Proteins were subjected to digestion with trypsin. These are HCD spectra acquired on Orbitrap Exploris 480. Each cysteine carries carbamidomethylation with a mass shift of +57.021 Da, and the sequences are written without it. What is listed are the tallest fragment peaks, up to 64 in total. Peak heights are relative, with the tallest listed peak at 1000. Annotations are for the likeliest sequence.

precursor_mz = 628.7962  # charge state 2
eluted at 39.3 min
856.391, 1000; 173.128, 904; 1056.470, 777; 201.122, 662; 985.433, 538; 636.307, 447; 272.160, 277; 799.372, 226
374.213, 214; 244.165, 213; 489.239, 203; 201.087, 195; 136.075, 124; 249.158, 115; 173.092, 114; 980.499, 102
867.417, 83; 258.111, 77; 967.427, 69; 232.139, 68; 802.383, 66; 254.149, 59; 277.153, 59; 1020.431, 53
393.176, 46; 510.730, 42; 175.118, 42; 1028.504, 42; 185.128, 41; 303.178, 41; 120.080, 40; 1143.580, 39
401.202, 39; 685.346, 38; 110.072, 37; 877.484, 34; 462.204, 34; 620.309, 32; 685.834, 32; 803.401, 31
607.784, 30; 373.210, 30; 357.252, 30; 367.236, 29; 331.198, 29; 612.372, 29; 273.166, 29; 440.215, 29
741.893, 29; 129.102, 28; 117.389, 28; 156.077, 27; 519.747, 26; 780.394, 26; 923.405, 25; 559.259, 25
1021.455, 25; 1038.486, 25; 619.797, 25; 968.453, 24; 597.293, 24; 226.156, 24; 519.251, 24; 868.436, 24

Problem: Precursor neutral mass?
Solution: Taking the proton mass 1.00728 off the m/z and then multiplying by 2 gives 1255.578 Da.

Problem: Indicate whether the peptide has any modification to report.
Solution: No, there is none to report.

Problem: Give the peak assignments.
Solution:
175.118: y1
232.139: y2
303.178: y3
374.213: y4
489.239: y5
636.307: y6
799.372: y7
856.391: y8
985.433: y9
1056.470: y10
201.122: b2
272.160: b3
401.202: b4
967.427: y9-H2O
254.149: b3-H2O
440.215: b5-H2O
173.128: a2
244.165: a3
373.210: a4
619.797: precursor-H2O²⁺
173.092: int(AE-CO)
185.128: int(LA)
201.087: int(AE)
120.080: imm. F
136.075: imm. Y

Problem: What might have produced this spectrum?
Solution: SLAEGYFDAAGR - 0.99

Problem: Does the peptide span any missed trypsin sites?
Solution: None present.

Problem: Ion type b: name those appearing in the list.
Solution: b2, b3 and b4.

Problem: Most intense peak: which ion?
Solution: Ion: y8. m/z: 856.391. Corresponds to the last 8 residues (GYFDAAGR), charge 1+.

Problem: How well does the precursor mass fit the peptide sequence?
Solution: We calculate m/z 628.7989, so the error is -4.3 ppm.